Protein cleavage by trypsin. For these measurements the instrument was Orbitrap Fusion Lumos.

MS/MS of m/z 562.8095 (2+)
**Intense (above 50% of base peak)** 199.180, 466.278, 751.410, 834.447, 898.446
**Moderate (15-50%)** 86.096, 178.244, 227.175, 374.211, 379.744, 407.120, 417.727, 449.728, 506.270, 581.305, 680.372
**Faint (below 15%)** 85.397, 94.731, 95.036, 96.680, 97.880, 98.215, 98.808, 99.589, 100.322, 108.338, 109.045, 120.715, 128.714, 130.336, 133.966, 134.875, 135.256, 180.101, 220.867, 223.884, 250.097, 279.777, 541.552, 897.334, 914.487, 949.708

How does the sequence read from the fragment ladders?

For precursor m/z 562.8095 and charge 2+: neutral mass 1123.604 Da.

The y series is read from the C-terminus and starts from water plus a proton (19.018):
y? 466.278: +447.260 = a gap that this step does not resolve
y? 581.305: +115.027 = D
y? 680.372: +99.067 = V
y? 751.410: +71.038 = A
y? 898.446: +147.036 = M(+15.99)
Last y ion to whole peptide (MH+): 226.17 = maybe L/I + L/I

The b series is read from the N-terminus and starts from a proton (1.007):
b2 227.175: +226.168 = maybe L/I + L/I
b3 374.211: +147.036 = M(+15.99)

What the steps support is <gap 226.168>M[Oxidation]AVD<gap 447.260>; they leave the rest open.

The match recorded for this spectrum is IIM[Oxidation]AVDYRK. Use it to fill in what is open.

226.168 Da is II, whose residues add up to 226.168.
447.260 Da is YRK, whose residues add up to 447.259.
Whole peptide: calculated 1123.606 Da, measured 1123.604.

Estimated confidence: confident
Explained peaks:
86.10,imm(L/I)
199.18,a2
227.18,b2
374.21,b3
417.73,y7-CH4SO^2
449.73,y7^2
466.28,y3
506.27,y8^2
581.31,y4
680.37,y5
751.41,y6
834.45,y7-CH4SO
898.45,y7